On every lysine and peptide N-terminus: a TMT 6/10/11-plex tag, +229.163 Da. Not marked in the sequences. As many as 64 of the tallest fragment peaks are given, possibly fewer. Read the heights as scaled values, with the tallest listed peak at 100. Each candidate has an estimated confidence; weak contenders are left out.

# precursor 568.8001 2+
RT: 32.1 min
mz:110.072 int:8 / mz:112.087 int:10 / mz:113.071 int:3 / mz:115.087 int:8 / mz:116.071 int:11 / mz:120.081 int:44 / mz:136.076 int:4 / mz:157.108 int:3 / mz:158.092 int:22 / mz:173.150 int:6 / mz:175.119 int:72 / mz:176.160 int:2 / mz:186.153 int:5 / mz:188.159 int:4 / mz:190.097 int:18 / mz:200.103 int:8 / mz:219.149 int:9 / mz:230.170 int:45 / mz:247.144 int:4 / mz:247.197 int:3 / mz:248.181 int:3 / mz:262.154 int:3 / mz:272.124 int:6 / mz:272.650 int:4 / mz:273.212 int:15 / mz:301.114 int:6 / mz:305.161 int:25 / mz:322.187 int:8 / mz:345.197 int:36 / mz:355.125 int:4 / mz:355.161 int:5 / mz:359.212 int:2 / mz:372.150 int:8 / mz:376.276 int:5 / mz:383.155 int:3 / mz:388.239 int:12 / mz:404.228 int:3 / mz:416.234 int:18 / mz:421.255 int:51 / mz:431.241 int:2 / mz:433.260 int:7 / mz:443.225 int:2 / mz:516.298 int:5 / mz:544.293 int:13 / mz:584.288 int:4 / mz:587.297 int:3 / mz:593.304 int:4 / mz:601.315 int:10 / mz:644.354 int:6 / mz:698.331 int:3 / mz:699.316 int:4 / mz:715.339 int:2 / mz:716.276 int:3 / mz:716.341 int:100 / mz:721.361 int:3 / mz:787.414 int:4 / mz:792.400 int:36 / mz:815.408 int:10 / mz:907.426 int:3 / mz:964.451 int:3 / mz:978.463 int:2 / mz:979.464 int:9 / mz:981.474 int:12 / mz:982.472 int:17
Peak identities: 112.087 (immonium R-NH3) | 120.081 (immonium F) | 157.108 (y1-H2O) | 158.092 (y1-NH3) | 175.119 (y1) | 200.103 (AQ internal) | 219.149 (VF-CO internal) | 230.170 (cleaved tag) | 247.144 (VF internal) | 272.124 (GDV internal) | 301.114 (QGD internal) | 305.161 (y2-NH3) | 322.187 (y2) | 345.197 (b1) | 372.150 (AQGD internal) | 388.239 (a2) | 404.228 (y3-NH3) | 416.234 (b2) | 421.255 (y3) | 516.298 (a3) | 544.293 (b3) | 584.288 (b4-NH3) | 593.304 (y5) | 601.315 (b4) | 698.331 (b5-H2O) | 699.316 (b5-NH3) | 716.341 (b5) | 721.361 (y6) | 787.414 (a6) | 792.400 (y7) | 815.408 (b6)
Putative peptide: DAQGDVFR [99%]
PTMs: only the fixed ones
Elemental formula: C46[13C]4H78N13[15N]O16
Precursor error: +2.8 ppm
Bond coverage: 7 of 7
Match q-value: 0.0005
Neutral mass: 1135.586 Da
Residues the ladder does not order: none

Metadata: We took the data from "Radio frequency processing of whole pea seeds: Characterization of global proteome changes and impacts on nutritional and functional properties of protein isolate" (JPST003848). The origin of the sample is Lathyrus oleraceus subsp. oleraceus. Experimental condition: material: seed protein isolate. The proteins had been digested by trypsin. Acquisition: HCD on Q Exactive.